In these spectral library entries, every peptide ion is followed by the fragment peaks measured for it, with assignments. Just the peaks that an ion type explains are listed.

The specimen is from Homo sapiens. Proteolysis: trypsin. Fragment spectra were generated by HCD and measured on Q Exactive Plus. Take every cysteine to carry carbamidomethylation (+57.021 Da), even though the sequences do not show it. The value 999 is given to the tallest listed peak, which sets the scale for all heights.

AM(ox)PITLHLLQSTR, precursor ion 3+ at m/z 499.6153
1068.620   576 (y9)
967.572   290 (y8)
854.483   964 (y7)
717.427   999 (y6)
639.882   512 (y11²⁺)
604.341   849 (y5)
591.351   186 (y10²⁺)
562.331   184 (internal-PITLH)
534.814   305 (y9²⁺)
491.255   340 (y4)
427.746   493 (y7²⁺)
363.197   226 (y3)
312.192   627 (internal-PIT)
294.182   224 (internal-PIT-H2O)
219.080   433 (b2)
175.119   663 (y1)
155.081   247 (b2-CH4SO)
110.071   982 (imm. H)
101.071   458 (imm. Q)
Conf.: near certain, 99%

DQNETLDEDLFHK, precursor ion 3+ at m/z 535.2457
1117.546   134 (y9)
1016.512   164 (y8)
903.418   425 (y7)
788.395   212 (y6)
770.385   116 (y6-H2O)
659.351   214 (y5)
544.324   159 (y4)
452.213   158 (y7²⁺)
431.240   206 (y3)
385.694   134 (y6-H2O²⁺)
284.172   415 (y2)
266.161   221 (y2-H2O)
244.093   530 (b2)
227.066   211 (b2-NH3)
226.081   293 (b2-H2O)
216.098   195 (a2)
147.113   823 (y1)
130.086   457 (y1-NH3)
129.102   999 (y1-H2O)
120.081   717 (imm. F)
110.071   630 (imm. H)
102.055   289 (imm. E)
101.071   199 (imm. Q)
Conf.: near certain, 99%

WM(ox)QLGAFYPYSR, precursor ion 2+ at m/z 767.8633
1284.639   76 (y11-CH4SO)
1201.598   504 (y10)
1184.576   210 (y10-NH3)
1183.580   59 (y10-H2O)
1073.541   414 (y9)
960.457   999 (y8)
903.439   150 (y7)
832.398   314 (y6)
685.329   262 (y5)
668.298   49 (y5-NH3)
592.298   46 (y10-H2O²⁺)
522.267   502 (y4)
505.241   170 (y4-NH3)
462.179   167 (b3)
445.154   77 (b3-NH3)
398.181   110 (b3-CH4SO)
389.183   53 (internal-M(ox)QL)
334.122   379 (b2)
276.134   82 (internal-GAF)
276.101   101 (internal-M(ox)Q)
270.122   133 (b2-CH4SO)
262.151   79 (y2)
261.123   57 (internal-YP)
242.150   48 (internal-QL)
175.119   193 (y1)
171.113   52 (internal-LG)
159.092   503 (imm. W)
143.118   54 (internal-LG-CO)
136.076   93 (imm. Y)
120.081   298 (imm. F)
101.071   132 (imm. Q)
Conf.: near certain, 99%